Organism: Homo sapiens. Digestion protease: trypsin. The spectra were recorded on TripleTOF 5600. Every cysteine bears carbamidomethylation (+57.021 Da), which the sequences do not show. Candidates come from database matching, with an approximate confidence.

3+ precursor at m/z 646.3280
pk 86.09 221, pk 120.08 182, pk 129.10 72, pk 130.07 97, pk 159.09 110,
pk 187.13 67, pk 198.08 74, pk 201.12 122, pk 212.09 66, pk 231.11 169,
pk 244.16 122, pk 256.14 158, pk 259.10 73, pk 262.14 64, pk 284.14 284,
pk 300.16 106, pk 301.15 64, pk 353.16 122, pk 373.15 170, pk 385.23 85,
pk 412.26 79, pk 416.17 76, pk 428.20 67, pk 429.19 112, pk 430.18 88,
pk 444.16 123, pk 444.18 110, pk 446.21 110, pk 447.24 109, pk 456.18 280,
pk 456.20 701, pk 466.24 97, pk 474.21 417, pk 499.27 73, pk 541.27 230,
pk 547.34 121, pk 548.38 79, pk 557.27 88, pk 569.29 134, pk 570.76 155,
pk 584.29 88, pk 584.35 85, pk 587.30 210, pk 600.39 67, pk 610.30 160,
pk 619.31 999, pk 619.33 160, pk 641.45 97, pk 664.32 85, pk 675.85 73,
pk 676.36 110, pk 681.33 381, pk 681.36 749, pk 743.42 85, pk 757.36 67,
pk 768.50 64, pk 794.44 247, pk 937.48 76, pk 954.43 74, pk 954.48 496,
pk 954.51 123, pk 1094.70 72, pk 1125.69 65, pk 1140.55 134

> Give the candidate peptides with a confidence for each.
1) [-17.0265]-QFNTLIPWCLPHTGNR	very high

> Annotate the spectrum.
y4 447.24
y5 584.29
y6 681.36
y7 794.44
y8 954.48
y9 1140.55
y9^2+ 570.76
y10^2+ 619.31
y11^2+ 675.85
b2 259.10
b3 373.15
b4 474.21
b5 587.30
y5-17^2+ 284.14
y6-17 664.32
y10-18^2+ 610.30
b4-18 456.20

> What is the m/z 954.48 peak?
It is y8 at m/z 954.48: the last 8 residues (CLPHTGNR), charge 1+.

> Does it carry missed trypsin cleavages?
No missed cleavages.

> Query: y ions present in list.
y4, y5, y6, y7, y8, y9, y10 and y11.

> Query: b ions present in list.
b2, b3, b4 and b5.